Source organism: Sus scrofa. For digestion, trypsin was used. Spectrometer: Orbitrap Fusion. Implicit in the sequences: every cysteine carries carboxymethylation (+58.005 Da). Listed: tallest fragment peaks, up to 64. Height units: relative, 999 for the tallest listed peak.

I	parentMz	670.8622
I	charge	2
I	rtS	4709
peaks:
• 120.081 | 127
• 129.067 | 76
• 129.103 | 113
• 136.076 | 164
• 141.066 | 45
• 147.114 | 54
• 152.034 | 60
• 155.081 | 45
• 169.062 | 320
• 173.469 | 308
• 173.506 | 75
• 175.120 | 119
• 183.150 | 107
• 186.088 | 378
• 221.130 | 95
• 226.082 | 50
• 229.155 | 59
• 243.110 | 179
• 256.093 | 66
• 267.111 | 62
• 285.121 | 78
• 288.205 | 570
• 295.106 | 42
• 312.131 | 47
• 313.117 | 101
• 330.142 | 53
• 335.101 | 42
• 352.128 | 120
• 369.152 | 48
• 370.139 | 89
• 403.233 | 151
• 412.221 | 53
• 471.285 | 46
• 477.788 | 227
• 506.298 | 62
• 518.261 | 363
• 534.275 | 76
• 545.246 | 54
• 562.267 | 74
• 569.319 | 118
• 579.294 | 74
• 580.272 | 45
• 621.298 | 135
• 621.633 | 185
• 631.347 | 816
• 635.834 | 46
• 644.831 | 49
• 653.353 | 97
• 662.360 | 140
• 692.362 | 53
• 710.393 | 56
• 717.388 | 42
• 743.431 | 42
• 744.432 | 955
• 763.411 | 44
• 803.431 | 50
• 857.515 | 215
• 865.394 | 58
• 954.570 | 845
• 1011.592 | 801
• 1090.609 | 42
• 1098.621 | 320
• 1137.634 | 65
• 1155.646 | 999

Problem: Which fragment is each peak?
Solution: int GP at 155.081; b2-NH3 at 169.062; y1 at 175.120; b2 at 186.088; b3-NH3 at 226.082; b3 at 243.110; y2 at 288.205; b4-H2O at 312.131; b4-NH3 at 313.117; b4 at 330.142; b5-H2O at 369.152; b5-NH3 at 370.139; y3 at 403.233; y8++ at 477.788; y9++ at 506.298; y4 at 518.261; y11-H2O++ at 569.319; b7-H2O at 579.294; b7-NH3 at 580.272; y5 at 631.347; precursor-NH3++ at 662.360; b8 at 710.393; y6 at 744.432; y7 at 857.515; y8 at 954.570; y9 at 1011.592; y10 at 1098.621; y11-H2O at 1137.634; y11 at 1155.646

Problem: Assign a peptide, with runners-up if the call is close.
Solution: GQGSGPILLDDLR - high, 99%

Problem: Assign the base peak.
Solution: The peak at m/z 1155.646 is assigned to y11, which represents the last 11 residues (GSGPILLDDLR), charge 1+.

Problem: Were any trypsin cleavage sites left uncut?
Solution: No, none.

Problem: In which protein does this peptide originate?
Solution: Scavenger receptor cysteine-rich domain-containing protein DMBT1 (DMBT1, Q4A3R3), residues 288 to 300 (not unique: other genes encoding it, 28).

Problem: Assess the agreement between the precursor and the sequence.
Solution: Using the theoretical m/z of 670.8621, one obtains an error of +0.2 ppm.